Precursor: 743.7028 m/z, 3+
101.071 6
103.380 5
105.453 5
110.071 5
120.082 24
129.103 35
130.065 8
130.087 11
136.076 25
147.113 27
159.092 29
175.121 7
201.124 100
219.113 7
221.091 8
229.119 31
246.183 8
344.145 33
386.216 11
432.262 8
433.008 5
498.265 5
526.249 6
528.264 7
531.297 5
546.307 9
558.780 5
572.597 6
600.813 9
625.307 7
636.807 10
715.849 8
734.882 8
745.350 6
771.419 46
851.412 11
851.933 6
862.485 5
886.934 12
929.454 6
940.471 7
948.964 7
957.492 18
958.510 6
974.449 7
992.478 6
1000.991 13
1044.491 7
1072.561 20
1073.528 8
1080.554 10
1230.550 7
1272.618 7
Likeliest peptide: DIDLAKDEEKDWPQNWVK
Confidence: 99%
Modified residues: none; Monoisotopic mass: 2228.0750 Da; Bonds covered: 11 of 17; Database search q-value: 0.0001; Protein match: Mitochondrial import inner membrane translocase subunit TIM54 (TIM54, P47045); Measured neutral mass: 2228.087 Da; Order not shown by the fragments: D1-I2, K6-E9, K10-D11, P13-Q14
Identified fragments: 101.071 (imm Q), 129.103 (y1-H2O), 130.087 (y1-NH3), 147.113 (y1), 159.092 (imm W), 201.124 (a2), 229.119 (b2), 246.183 (y2), 344.145 (b3), 386.216 (y6++), 432.262 (y3), 528.264 (b5), 546.307 (y4), 600.813 (y9++), 625.307 (PQNWV internal), 636.807 (b11++), 771.419 (y6), 851.412 (y13++), 886.934 (y14++), 940.471 (y7-NH3), 957.492 (y7), 992.478 (y16-NH3++), 1000.991 (y16++), 1272.618 (b11)

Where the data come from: Sample species: Saccharomyces cerevisiae. Recorded for this sample: material: mitochondria; genotype: wild type; method: Orbitrap Exploris 480, DDA positive mode. Enzyme used for proteolysis: trypsin. Ion dissociation was performed by HCD.